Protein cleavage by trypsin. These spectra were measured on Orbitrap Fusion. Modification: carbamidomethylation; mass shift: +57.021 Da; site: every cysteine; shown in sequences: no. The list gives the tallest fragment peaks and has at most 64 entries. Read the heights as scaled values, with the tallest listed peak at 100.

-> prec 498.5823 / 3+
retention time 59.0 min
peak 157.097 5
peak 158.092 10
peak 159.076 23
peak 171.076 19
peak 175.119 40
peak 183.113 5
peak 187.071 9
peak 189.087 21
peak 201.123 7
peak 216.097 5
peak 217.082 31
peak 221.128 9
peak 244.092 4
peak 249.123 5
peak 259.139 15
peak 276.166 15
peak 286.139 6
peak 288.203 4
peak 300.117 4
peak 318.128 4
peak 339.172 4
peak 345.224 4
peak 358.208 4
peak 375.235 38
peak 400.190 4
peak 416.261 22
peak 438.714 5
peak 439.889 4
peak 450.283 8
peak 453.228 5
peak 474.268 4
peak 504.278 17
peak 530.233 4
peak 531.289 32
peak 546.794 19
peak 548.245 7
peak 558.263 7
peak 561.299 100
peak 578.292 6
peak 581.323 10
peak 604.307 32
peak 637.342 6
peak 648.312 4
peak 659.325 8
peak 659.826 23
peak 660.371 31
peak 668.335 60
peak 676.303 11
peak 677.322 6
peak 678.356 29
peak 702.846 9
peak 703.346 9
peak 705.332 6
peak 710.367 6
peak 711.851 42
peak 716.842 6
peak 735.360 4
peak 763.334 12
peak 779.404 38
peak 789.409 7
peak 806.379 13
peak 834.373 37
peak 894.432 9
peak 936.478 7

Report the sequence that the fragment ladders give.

Precursor at m/z 498.5823 and 3+, hence neutral mass 1492.725 Da.

y ladder from the C-terminus, baseline water + proton = 19.018:
y1 175.119: +156.101 = R
y2 276.166: +101.047 = T
y3 375.235: +99.069 = V
y4 504.278: +129.043 = E
y5 561.299: +57.021 = G
y6 660.371: +99.072 = V
y7 789.409: +129.038 = E
y8 936.478: +147.069 = F
Interval from the last y ion to the full peptide (MH+): 557.25 = a gap (residues unknown)

Beginning at a proton (1.007), read the b ions from the N-terminus:
b2 159.076: +158.069 = tentatively A + S, or G + T, order unknown
b 558.263: +399.187 = a gap (residues unknown)
b 705.332: +147.069 = F
b 834.373: +129.041 = E

Result: [158.069][399.187]FEVGEVTR, incomplete where a mass is shown.

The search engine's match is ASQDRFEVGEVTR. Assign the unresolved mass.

AS accounts for the 158.069 gap (calc. 158.069).
QDR accounts for the 399.187 gap (calc. 399.187).
Calculated mass 1492.727 Da; observed 1492.725 Da.

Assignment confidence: confident
Annotation: int(VG) = 157.097; y1-NH3 = 158.092; b2 = 159.076; y1 = 175.119; int(VT-H2O) = 183.113; int(GE) = 187.071; int(VT) = 201.123; int(SQ) = 216.097; int(QD) = 244.092; a3 = 259.139; y2 = 276.166; int(EVG) = 286.139; y3-NH3 = 358.208; y3 = 375.235; y4 = 504.278; y9(2+) = 546.794; int(DRFE) = 548.245; b5 = 558.263; y5 = 561.299; y10(2+) = 604.307; y11-H2O(2+) = 659.325; y11-NH3(2+) = 659.826; y6 = 660.371; y11(2+) = 668.335; y12-H2O(2+) = 702.846; y12-H2O(2+) iso1 = 703.346; b6 = 705.332; y12(2+) = 711.851; y7 = 789.409; a7 = 806.379; b7 = 834.373; y8 = 936.478